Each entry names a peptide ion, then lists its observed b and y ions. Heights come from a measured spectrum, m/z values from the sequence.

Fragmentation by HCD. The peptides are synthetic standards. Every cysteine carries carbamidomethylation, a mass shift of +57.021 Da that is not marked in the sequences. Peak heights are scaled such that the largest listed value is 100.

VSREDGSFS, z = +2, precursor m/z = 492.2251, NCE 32
106.050   27 y1+; 253.118   17 y2+; 343.209   3 b3+; 366.170   1 b7++; 472.251   2 b4+; 587.278   18 b5+; 644.300   16 b6+; 731.332   100 b7+;
797.342   2 y7+; 878.400   21 b8+; 884.374   8 y8+

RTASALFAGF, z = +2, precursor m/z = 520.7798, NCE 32
166.086   92 y1+; 223.108   65 y2+; 294.145   9 y3+; 300.677   3 b6++; 374.211   5 b7++; 441.213   2 y4+; 487.262   19 b5+; 600.346   100 b6+;
747.415   86 b7+; 818.452   55 b8+; 875.473   51 b9+

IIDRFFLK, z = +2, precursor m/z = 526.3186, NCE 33
147.113   73 y1+; 227.175   9 b2+; 260.197   20 y2+; 323.190   1 b5++; 342.202   3 b3+; 355.721   7 y5++; 396.724   1 b6++; 407.265   5 y3+;
413.235   3 y6++; 469.777   20 y7++; 498.303   15 b4+; 554.334   3 y4+; 645.372   25 b5+; 710.435   13 y5+; 792.440   100 b6+; 825.462   78 y6+;
905.524   66 b7+; 938.546   59 y7+

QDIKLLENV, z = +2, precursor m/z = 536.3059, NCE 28
118.086   52 y1+; 232.129   100 y2+; 244.093   54 b2+; 356.224   9 b6++; 357.177   26 b3+; 361.172   19 y3+; 420.745   9 b7++; 474.256   9 y4+;
477.766   38 b8++; 485.272   5 b4+; 587.340   7 y5+; 598.356   25 b5+; 711.440   26 b6+; 715.435   35 y6+; 828.519   41 y7+; 840.483   43 b7+;
943.546   19 y8+; 954.525   21 b8+

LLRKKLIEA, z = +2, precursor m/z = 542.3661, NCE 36
219.098   19 y2+; 227.175   17 b2+; 320.237   23 b5++; 332.182   8 y3+; 376.779   65 b6++; 383.277   19 b3+; 429.282   1 y7++; 433.321   100 b7++;
485.824   5 y8++; 497.842   68 b8++; 511.371   21 b4+; 573.361   3 y5+; 639.466   85 b5+; 701.456   4 y6+; 752.550   95 b6+; 857.557   9 y7+;
865.635   41 b7+; 970.641   3 y8+; 994.677   3 b8+

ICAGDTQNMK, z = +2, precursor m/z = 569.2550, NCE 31
147.113   3 y1+; 274.122   32 b2+; 278.153   3 y2+; 345.159   5 b3+; 392.196   9 y3+; 512.713   26 y9++; 520.255   4 y4+; 621.302   18 y5+;
736.329   7 y6+; 793.351   47 y7+; 864.388   100 y8+; 1024.419   27 y9+

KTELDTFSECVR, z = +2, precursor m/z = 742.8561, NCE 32
175.119   21 y1+; 230.150   19 b2+; 274.187   3 y2+; 359.193   13 b3+; 434.218   20 y3+; 472.277   12 b4+; 563.261   11 y4+; 587.304   20 b5+;
650.293   44 y5+; 688.351   5 b6+; 797.361   46 y6+; 835.420   5 b7+; 898.409   96 y7+; 922.452   2 b8+; 1013.436   100 y8+; 1051.494   2 b9+;
1126.520   64 y9+; 1211.525   2 b10+; 1255.562   80 y10+; 1356.610   92 y11+

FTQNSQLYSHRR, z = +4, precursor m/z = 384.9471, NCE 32
175.119   37 y1+; 234.643   5 y3++; 240.130   1 y5+++; 249.123   8 b2+; 278.159   24 y4++; 331.220   3 y2+; 359.691   83 y5++; 377.182   4 b3+;
416.233   100 y6++; 480.262   25 y7++; 491.225   9 b4+; 523.778   11 y8++; 555.311   5 y4+; 578.257   9 b5+; 580.800   6 y9++; 644.829   2 y10++;
718.374   3 y5+

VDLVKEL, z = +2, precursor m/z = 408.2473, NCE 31
132.102   16 y1+; 215.103   69 b2+; 301.200   10 y5++; 328.187   32 b3+; 389.239   97 y3+; 488.308   51 y4+; 601.392   70 y5+; 684.393   8 b6+;
716.419   100 y6+